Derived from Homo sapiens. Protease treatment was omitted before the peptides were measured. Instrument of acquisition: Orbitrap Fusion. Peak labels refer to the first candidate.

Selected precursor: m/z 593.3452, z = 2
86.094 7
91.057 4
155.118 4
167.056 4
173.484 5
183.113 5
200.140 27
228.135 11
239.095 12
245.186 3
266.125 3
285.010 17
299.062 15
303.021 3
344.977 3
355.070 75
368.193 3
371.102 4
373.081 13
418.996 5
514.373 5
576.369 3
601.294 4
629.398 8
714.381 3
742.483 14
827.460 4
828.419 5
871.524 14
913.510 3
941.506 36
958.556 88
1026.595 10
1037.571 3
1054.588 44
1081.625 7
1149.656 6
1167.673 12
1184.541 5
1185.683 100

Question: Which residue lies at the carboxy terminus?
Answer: That is leucine or isoleucine (L/I).

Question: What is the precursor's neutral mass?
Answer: 1184.676 Da, the result of (m/z minus 1.00728) times 2.

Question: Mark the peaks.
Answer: 200.140 = a2+, 228.135 = b2+, 245.186 = y2+, 514.373 = y4+, 629.398 = y5+, 742.483 = y6+, 828.419 = b7+, 871.524 = y7+, 913.510 = a8+, 941.506 = b8+, 958.556 = y8+, 1026.595 = a9+, 1037.571 = b9-NH3+, 1054.588 = b9+, 1185.683 = p+

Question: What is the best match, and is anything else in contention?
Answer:
1) NLSELDRLLL 99%

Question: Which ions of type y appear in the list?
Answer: y2, y4, y5, y6, y7 and y8.